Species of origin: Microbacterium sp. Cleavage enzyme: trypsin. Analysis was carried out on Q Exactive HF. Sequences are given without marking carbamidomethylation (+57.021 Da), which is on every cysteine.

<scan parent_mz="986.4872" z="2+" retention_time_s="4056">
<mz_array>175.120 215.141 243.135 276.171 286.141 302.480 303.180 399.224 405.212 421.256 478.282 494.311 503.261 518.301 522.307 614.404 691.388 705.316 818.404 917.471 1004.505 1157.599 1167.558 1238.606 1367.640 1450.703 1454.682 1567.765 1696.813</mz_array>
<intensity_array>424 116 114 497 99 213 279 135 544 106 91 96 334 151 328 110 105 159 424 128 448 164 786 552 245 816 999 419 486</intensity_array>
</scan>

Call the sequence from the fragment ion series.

From precursor m/z 986.4872 and charge 2+, the neutral mass comes to 1970.960 Da.

y ions, from the C-terminus, starting at water plus a proton (19.018):
y1 175.120: +156.102 = R
y2 303.180: +128.060 = Q
y4 503.261: +200.081 = a gap, perhaps A + E
y6 705.316: +202.055 = a gap, perhaps D + S
y7 818.404: +113.088 = L/I
y8 917.471: +99.067 = V
y9 1004.505: +87.034 = S
y10 1167.558: +163.053 = Y
y11 1238.606: +71.048 = A
y12 1367.640: +129.034 = E
y13 1454.682: +87.042 = S
y14 1567.765: +113.083 = L/I
y15 1696.813: +129.048 = E
Last y -> MH+ (whole peptide): 275.15 = a gap, perhaps F + K

The b series is read from the N-terminus and starts from a proton (1.007):
b2 276.171: +275.164 = a gap, perhaps F + K
b3 405.212: +129.041 = E
b4 518.301: +113.089 = L/I

The steps fix (275.164 Da)ELSEAYSVL(202.055 Da)(200.081 Da)QR, where a mass stands for residues that they leave open. L = Leu or Ile.

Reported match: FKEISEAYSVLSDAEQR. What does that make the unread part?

- FK: calculated 275.163, observed 275.164
- SD: calculated 202.059, observed 202.055
- AE: calculated 200.080, observed 200.081
Calculated mass 1970.959 Da; observed 1970.960 Da.

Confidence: 99%
Peak identities:
  175.120 y1
  303.180 y2
  503.261 y4
  705.316 y6
  818.404 y7
  917.471 y8
  1004.505 y9
  1167.558 y10
  1238.606 y11
  1367.640 y12
  1454.682 y13
  1567.765 y14
  1696.813 y15
  276.171 b2
  405.212 b3
  518.301 b4
  215.141 internal EI-28
  243.135 internal EI